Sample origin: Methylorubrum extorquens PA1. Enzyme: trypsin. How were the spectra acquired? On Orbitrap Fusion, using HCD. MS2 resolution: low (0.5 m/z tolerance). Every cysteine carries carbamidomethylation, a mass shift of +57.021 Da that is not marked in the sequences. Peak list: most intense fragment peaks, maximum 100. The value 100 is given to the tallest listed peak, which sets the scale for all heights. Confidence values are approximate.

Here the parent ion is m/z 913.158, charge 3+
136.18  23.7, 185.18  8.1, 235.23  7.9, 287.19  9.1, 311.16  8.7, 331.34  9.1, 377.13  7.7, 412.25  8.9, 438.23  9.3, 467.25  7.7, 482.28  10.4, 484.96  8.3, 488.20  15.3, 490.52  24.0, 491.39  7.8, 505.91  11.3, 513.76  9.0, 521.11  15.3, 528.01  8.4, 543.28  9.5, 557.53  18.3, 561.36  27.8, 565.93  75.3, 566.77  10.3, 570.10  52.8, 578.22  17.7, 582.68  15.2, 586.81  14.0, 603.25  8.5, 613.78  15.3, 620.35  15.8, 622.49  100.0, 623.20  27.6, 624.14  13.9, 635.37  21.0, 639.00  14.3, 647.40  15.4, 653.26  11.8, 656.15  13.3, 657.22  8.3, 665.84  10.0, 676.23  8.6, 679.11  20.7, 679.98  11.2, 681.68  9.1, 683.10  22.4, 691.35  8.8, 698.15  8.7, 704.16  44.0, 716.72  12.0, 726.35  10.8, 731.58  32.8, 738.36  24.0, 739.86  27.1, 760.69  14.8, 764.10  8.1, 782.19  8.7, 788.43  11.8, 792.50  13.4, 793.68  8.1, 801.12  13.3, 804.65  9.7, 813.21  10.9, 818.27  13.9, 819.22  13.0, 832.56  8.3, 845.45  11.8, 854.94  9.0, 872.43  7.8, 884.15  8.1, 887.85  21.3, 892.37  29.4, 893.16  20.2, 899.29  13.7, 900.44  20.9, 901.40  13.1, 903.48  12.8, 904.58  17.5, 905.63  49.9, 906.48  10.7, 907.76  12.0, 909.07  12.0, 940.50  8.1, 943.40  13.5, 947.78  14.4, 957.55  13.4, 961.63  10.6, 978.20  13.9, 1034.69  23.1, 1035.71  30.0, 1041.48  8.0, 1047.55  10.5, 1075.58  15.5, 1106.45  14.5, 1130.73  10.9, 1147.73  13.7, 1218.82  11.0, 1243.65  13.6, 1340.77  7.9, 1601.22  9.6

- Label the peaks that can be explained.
  136.18,imm. Y
490.52,y4
491.39,y4 isotope
561.36,y5
622.49,b12^2
679.11,b13^2
731.58,y7
760.69,b14^2
905.63,y9
906.48,y9 isotope
957.55,b9
1034.69,y10
1130.73,y11-NH3
1147.73,y11
1218.82,y12

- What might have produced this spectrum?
  LPAALHPWATNALYALESSGLATLEK
How sure: almost certain

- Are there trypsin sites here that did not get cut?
  Missed cleavages: none.